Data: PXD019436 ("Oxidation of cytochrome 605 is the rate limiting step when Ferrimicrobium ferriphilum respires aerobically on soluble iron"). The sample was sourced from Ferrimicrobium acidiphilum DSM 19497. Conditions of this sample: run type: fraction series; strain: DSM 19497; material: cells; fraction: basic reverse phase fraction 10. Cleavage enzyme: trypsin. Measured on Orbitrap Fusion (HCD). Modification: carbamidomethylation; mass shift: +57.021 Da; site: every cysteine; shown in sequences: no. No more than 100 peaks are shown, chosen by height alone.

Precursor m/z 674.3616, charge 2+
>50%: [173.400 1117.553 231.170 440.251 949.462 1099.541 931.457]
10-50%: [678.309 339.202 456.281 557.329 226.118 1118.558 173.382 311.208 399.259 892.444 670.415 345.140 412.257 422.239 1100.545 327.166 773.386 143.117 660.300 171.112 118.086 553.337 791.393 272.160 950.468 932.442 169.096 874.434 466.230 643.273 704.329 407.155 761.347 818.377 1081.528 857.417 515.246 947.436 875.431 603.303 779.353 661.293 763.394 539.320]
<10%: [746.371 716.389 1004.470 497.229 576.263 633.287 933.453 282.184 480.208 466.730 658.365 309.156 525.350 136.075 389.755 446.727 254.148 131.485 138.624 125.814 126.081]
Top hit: GLTDQYLTGPALV 0.99
Formula: C61H98N14O20 | Calculated monoisotopic mass: 1346.7082 Da | Bonds covered: 9 of 12 | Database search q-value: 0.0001 | Protein match: L-glyceraldehyde 3-phosphate reductase (gpr3, A0A0D8FSN1) | Taxon: Ferrimicrobium acidiphilum | Neutral mass: 1346.709 Da | Residues whose order the peaks leave open: G1-L2, D4-Q5, P10-A11
Matched peaks:
118.086 y(1)
136.075 imm. Y
143.117 a(2)
169.096 internal PA
171.112 b(2)
226.118 internal GPA
231.170 y(2)
254.148 b(3)-H2O
272.160 b(3)
282.184 internal PAL
327.166 internal TGPA
339.202 internal GPAL
345.140 internal TDQ
399.259 y(4)
407.155 internal DQY
456.281 y(5)
515.246 b(5)
539.320 y(6)-H2O
557.329 y(6)
660.300 b(6)-H2O
670.415 y(7)
678.309 b(6)
763.394 a(7)
773.386 b(7)-H2O
791.393 b(7)
874.434 b(8)-H2O
875.431 b(8)-H2O M+1
892.444 b(8)
931.457 b(9)-H2O
932.442 b(9)-NH3
933.453 b(9)-NH3 M+1
949.462 b(9)
950.468 b(9) M+1
1099.541 b(11)-H2O
1100.545 b(11)-H2O M+1
1117.553 b(11)
1118.558 b(11) M+1